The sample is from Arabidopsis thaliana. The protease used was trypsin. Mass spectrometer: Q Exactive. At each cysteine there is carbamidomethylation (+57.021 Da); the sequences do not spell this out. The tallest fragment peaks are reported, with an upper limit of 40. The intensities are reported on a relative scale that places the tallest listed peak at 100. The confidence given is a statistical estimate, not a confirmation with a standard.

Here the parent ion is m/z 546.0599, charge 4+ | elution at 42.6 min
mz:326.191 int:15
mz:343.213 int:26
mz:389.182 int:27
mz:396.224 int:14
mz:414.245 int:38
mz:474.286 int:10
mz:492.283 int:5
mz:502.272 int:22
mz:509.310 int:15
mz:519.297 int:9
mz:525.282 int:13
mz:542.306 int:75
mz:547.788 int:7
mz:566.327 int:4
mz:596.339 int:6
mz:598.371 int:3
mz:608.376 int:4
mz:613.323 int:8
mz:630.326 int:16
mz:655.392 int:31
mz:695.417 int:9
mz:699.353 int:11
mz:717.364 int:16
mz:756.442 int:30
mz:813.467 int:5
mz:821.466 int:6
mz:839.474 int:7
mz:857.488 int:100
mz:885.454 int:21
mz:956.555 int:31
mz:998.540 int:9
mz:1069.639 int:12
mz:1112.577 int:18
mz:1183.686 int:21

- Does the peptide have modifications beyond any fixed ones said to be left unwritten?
  Yes. What should be reported: oxidation on M1.

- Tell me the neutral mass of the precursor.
  2180.210 Da, the result of (m/z minus 1.00728) times 4.

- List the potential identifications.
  {"M(+15.99)LGALQSPAINLVTTLQAPAR": "near certain, 99%"}

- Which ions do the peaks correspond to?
  343.21 y3, 389.18 b4, 396.22 int(PAIN), 414.25 y4, 502.27 b5, 509.31 int(PAINL), 525.28 y5-NH3, 542.31 y5, 608.38 int(PAINLV), 630.33 b6, 655.39 y6, 699.35 b7-H2O, 717.36 b7, 756.44 y7, 839.47 y8-H2O, 857.49 y8, 885.45 b9, 956.56 y9, 998.54 b10, 1069.64 y10, 1112.58 b11, 1183.69 y11

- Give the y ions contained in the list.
  y3, y4, y5, y6, y7, y8, y9, y10 and y11.

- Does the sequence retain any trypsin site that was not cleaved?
  No.

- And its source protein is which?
  Large ribosomal subunit protein uL10c (RPL10, Q9FY50), residues 181 to 201; the same sequence is also encoded elsewhere (other genes: 1).

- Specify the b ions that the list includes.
  b4, b5, b6, b7, b9, b10 and b11.